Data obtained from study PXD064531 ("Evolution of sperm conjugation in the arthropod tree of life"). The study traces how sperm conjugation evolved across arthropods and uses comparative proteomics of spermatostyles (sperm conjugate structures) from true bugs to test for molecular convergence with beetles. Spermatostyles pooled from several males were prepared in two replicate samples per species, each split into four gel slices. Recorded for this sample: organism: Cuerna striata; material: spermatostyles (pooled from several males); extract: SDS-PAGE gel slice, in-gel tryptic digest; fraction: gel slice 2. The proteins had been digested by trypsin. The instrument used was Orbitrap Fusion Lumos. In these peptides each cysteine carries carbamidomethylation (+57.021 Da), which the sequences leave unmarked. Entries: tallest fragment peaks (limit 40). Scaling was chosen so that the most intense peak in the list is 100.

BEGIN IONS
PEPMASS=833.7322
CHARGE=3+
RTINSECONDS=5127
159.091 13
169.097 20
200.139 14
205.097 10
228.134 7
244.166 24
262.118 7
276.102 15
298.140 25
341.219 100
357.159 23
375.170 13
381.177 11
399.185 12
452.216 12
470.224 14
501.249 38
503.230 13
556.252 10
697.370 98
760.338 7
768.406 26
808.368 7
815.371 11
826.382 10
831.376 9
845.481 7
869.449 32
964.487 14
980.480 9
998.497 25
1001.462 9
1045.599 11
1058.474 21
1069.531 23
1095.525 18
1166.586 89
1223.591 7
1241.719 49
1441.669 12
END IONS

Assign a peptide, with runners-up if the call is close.
NLM[Oxidation]QPSAGWGFGAPAETAPVCPPK - confident

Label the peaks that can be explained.
159.091 → imm(W)
169.097 → AP internal
200.139 → a2
205.097 → GF internal
228.134 → b2
244.166 → y2
262.118 → GFG internal
276.102 → M[Oxidation]Q internal
298.140 → PAE internal
341.219 → y3
357.159 → b3-H2O
375.170 → b3
399.185 → PAET internal
470.224 → PAETA internal
501.249 → y4
503.230 → b4
556.252 → PSAGWG internal
697.370 → y6
768.406 → y7
815.371 → b8
869.449 → y8
980.480 → y9-H2O
998.497 → y9
1058.474 → b10
1069.531 → y10
1166.586 → y11

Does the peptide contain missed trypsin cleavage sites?
None present.

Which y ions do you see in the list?
y2, y3, y4, y6, y7, y8, y9, y10 and y11.

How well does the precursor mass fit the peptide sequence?
We calculate m/z 833.7314, so the error is +1.0 ppm.

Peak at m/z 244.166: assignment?
The peak at m/z 244.166 is y2: the last 2 residues (PK), charge 1+.